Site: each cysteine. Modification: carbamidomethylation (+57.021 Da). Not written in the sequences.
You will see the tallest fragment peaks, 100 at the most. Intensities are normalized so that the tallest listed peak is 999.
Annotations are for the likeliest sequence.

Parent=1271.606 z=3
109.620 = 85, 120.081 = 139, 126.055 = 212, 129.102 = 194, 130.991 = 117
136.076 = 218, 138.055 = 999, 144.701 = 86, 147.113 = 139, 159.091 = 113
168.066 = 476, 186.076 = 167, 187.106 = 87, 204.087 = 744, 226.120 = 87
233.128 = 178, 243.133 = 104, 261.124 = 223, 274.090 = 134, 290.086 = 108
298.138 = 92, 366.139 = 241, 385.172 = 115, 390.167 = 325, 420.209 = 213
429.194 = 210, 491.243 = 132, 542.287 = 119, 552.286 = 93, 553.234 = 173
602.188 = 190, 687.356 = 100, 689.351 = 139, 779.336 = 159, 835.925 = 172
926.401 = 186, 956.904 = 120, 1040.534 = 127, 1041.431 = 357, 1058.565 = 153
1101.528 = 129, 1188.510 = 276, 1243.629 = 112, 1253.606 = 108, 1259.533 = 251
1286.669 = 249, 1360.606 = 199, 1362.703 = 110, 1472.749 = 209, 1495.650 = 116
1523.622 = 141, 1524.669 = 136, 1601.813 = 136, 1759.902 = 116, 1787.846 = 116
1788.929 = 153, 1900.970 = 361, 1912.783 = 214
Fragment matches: 147.113 y1+, 420.209 y4+, 491.243 y5+, 779.336 y7+, 390.167 y7++, 926.401 y8+, 1041.431 y9+, 1188.510 y10+, 1259.533 y11+, 1360.606 y12+, 1523.622 y13+, 1912.783 y16+, 956.904 y16++, 429.194 b4+, 542.287 b5+, 689.351 b6+, 1058.565 b9+, 1286.669 b11+, 687.356 b12++, 1472.749 b13+, 1601.813 b14+, 1900.970 b17+, 129.102 y1-H2O+, 187.106 y2-NH3+, 1040.534 b9-H2O+, 835.925 b15-H2O++, 233.128 internal PY-CO, 243.133 internal IE, 261.124 internal PY, 120.081 F immonium, 136.076 Y immonium
Sequence: ADIELFVNRLDSVESVLPYEYTAFDFCQASEGK, high
Molecular formula: C171H254N40O57S; Intensity explained: 52%; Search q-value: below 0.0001; From protein: Transmembrane 9 superfamily member 2 (Tm9sf2, P58021); Species: Mus musculus; Measured neutral mass: 3811.796 Da; Order not shown by the fragments: A1-E4, V7-R9, L10-D11, S15-L17, P18-E20, C27-Q28, S30-G32

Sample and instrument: The sample derives from Mus musculus. Conditions of this sample: genotype: wild type; material: spleen; extract: integral membrane fraction (carbonate-extracted); time: adult. Digested with trypsin.